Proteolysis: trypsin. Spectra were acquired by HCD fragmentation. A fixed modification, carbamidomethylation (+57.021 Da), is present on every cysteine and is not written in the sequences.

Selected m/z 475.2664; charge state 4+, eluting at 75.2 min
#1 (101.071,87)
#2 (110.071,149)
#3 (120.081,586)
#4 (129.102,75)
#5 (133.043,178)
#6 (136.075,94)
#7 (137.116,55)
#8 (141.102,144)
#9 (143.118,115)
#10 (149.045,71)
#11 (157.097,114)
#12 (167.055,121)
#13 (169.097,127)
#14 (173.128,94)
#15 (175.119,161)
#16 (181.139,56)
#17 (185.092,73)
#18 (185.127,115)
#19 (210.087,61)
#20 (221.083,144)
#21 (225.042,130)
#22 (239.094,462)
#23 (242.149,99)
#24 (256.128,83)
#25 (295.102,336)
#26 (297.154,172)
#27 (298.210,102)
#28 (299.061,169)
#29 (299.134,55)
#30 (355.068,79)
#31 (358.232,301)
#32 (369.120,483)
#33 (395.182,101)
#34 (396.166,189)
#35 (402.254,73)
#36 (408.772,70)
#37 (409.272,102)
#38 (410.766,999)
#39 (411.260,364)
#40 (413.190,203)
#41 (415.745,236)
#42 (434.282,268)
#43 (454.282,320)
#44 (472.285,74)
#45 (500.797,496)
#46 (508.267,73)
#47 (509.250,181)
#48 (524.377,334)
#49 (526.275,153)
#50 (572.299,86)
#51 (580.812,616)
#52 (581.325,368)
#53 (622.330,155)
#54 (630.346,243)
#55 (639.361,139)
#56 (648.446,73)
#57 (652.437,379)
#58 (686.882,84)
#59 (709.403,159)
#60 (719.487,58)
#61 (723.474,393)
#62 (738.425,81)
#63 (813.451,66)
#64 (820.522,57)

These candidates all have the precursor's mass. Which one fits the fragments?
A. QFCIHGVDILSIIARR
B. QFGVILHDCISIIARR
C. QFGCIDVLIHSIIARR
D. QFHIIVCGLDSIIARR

D, which is QFHIIVCGLDSIIARR. b and y ions matched to peaks: 3 for A, 3 for B, 3 for C and 13 for D.

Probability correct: 99%
Labelled peaks:
m/z 101.071: a1
m/z 110.071: imm. H
m/z 120.081: imm. F
m/z 133.043: imm. C(cam)
m/z 175.119: y1
m/z 298.210: internal-IIA
m/z 358.232: y6^2
m/z 395.182: b3-H2O
m/z 396.166: b3-NH3
m/z 402.254: y3
m/z 413.190: b3
m/z 415.745: y7^2
m/z 472.285: y8^2
m/z 500.797: y9^2
m/z 508.267: b4-H2O
m/z 509.250: b4-NH3
m/z 526.275: b4
m/z 572.299: y10-NH3^2
m/z 580.812: y10^2
m/z 622.330: b5-NH3
m/z 630.346: y11^2
m/z 639.361: b5
m/z 686.882: y12^2
m/z 738.425: b6
m/z 813.451: y7-NH3